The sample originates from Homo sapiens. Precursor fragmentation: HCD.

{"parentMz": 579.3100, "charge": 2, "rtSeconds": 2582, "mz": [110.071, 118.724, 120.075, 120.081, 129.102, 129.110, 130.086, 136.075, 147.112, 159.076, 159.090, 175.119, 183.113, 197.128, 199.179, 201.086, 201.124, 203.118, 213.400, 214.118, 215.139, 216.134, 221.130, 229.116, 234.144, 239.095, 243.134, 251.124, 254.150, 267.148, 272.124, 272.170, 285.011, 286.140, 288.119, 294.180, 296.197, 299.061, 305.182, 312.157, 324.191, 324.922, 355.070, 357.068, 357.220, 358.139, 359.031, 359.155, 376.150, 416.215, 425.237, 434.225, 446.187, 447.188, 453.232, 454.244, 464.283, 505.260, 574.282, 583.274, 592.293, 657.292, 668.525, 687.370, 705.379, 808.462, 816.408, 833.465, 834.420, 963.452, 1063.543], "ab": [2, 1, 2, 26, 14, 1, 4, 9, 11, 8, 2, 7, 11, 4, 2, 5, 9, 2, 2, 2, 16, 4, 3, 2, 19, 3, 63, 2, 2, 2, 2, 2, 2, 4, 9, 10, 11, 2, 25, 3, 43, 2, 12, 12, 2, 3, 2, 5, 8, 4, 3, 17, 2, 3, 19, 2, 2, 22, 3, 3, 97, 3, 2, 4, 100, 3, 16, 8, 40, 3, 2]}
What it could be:
  (pyro)-QVLELSAEASK [very likely, 90%]
Monoisotopic mass: 1156.5976 Da; Error: +6.8 ppm; Matched intensity: 77%; Cleavages seen: 8 of 10; Organism: Homo sapiens; Neutral mass: 1156.605 Da; Residues whose order the peaks leave open: Q1-L3
Fragment matches: 129.102 [y1-H2O+]; 130.086 [y1-NH3+]; 147.112 [y1+]; 159.076 [int(SA)]; 183.113 [a2+]; 201.086 [int(AE)]; 201.124 [int(LS)]; 215.139 [int(LE-CO)]; 216.134 [y2-H2O+]; 234.144 [y2+]; 243.134 [int(LE)]; 272.124 [int(AEA)]; 288.119 [int(SAE)]; 296.197 [a3+]; 305.182 [y3+]; 324.191 [b3+]; 359.155 [int(SAEA)]; 416.215 [y4-H2O+]; 425.237 [a4+]; 434.225 [y4+]; 453.232 [b4+]; 505.260 [y5+]; 574.282 [y6-H2O+]; 592.293 [y6+]; 687.370 [y7-H2O+]; 705.379 [y7+]; 816.408 [y8-H2O+]; 834.420 [y8+]